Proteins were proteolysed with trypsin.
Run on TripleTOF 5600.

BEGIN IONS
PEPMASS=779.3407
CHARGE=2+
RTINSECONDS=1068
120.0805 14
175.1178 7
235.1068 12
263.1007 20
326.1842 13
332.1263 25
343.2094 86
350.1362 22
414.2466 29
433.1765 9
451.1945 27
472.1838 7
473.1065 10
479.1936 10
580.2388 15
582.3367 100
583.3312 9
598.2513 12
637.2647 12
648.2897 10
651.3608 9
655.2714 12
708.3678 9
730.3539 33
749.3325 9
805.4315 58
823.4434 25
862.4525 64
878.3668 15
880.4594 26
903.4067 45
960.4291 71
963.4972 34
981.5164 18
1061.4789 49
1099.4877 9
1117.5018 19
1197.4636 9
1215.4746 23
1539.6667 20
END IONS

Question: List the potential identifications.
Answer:
#1 FDSFTGPGS[+79.9663]PAAPAR - 99%

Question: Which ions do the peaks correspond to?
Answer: y_6 at 582.3367, y_3 at 343.2094, y_10 at 960.4291, y_10-H3PO4 at 862.4525, y_9-H3PO4 at 805.4315, y_11 at 1061.4789, y_9 at 903.4067, y_11-H3PO4 at 963.4972, p-H3PO4++ at 730.3539, y_4 at 414.2466, b_3-H2O at 332.1263, b_12 at 1215.4746, b_3 at 350.1362, b_2 at 263.1007, b_12-H3PO4 at 1117.5018, b_5-H2O at 580.2388, b_9-H3PO4 at 878.3668, Imm-F at 120.0805, y_3-NH3 at 326.1842, b_5 at 598.2513, b_6 at 655.2714, a_2 at 235.1068, b_6-H2O at 637.2647, y_13++ at 648.2897, b_4-H2O at 479.1936, b_12-H2O at 1197.4636, y_7-H3PO4 at 651.3608, y_7 at 749.3325, y_1 at 175.1178

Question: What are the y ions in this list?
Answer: y1, y3, y4, y6, y7, y9, y10, y11 and y13.

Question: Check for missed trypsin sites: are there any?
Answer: Count: 0.

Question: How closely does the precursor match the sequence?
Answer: That is an error of +0.5 ppm, since the calculated m/z is 779.3403.

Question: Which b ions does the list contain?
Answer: b2, b3, b5, b6 and b12.